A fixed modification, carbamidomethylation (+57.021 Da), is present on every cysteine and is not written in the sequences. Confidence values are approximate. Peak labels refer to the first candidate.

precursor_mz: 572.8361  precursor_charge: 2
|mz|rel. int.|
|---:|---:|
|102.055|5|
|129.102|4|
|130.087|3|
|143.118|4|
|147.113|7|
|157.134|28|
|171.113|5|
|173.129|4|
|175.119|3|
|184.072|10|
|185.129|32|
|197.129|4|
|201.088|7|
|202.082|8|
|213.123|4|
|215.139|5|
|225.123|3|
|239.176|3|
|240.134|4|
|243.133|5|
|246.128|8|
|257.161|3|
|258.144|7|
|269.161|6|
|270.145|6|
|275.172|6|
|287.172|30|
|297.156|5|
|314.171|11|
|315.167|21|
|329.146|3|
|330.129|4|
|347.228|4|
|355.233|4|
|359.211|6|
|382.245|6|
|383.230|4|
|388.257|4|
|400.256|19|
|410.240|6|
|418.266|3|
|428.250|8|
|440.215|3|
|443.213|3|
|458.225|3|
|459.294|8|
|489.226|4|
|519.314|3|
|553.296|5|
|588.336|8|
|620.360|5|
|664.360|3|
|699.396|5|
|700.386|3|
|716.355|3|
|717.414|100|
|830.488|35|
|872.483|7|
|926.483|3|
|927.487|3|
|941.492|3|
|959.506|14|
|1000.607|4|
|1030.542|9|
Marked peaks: {"y1": 147.113, "y3": 347.228, "y4": 418.266, "y5": 519.314, "y6": 620.360, "y7": 717.414, "y7^2+": 359.211, "y10": 1000.607, "b3": 202.082, "b4": 315.167, "b5": 428.250, "y1-H2O": 129.102, "y1-NH3": 130.087, "y4-H2O": 400.256, "y7-NH3": 700.386, "b3-H2O": 184.072, "b4-H2O": 297.156, "b5-H2O": 410.240, "a4": 287.172, "internal-GL-CO": 143.118, "internal-GL": 171.113, "internal-SGL-H2O": 240.134, "internal-SGL": 258.144, "internal-PTTAS": 458.225}
Plausible peptides:
#1 GSGLLPTTASLK 90%
Monoisotopic mass: 1143.6499 Da; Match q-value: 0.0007; Protein: Lysine-arginine-ornithine-binding periplasmic family protein (C7S16_1465, A0AAW9D596); Stretches of unproven order: G1-S2, S10-L11

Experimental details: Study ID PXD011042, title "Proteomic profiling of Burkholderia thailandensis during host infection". The study covers Homo sapiens and Burkholderia thailandensis. Conditions of this sample: extract: total lysate (input); fraction: gel band 9. enzyme=trypsin. The experiment used Q Exactive as its mass spectrometer.